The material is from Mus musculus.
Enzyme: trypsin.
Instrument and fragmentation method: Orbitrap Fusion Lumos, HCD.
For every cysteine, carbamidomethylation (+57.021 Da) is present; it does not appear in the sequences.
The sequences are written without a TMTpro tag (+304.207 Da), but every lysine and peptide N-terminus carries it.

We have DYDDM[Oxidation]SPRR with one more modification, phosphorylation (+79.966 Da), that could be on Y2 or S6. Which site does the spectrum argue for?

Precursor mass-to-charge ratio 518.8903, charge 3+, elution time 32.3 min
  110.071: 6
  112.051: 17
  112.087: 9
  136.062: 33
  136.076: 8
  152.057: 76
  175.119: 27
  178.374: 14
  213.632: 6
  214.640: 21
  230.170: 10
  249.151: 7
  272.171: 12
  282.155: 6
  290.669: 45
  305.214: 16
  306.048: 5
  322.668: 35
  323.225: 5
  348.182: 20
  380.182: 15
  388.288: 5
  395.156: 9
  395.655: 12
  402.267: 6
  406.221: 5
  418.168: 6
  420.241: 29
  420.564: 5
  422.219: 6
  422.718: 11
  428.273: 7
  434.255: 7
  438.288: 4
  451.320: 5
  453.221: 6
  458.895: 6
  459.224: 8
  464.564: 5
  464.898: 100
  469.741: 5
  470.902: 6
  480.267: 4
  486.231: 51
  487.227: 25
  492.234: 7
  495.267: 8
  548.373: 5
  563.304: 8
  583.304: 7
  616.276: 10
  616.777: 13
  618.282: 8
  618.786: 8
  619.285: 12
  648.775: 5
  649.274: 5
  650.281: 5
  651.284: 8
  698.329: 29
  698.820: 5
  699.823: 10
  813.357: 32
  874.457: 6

Result: site S6, DYDDM[Oxidation]S[Phospho]PRR. S6 fits b2 at 583.304, b3 at 698.329 and b4 at 813.357; the alternative, Y2, fails to.

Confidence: almost certain, 99%
What each peak is: immonium R-NH3 = 112.09, immonium Y = 136.08, y1 = 175.12, y3²⁺ = 214.64, y4-H3PO4²⁺ = 249.15, whole tag = 305.21, y5-H3PO4²⁺ = 322.67, y6-H3PO4²⁺ = 380.18, b1 = 420.24, y3 = 428.27, precursor-H3PO4³⁺ = 486.23, b2 = 583.30, b3 = 698.33, b4 = 813.36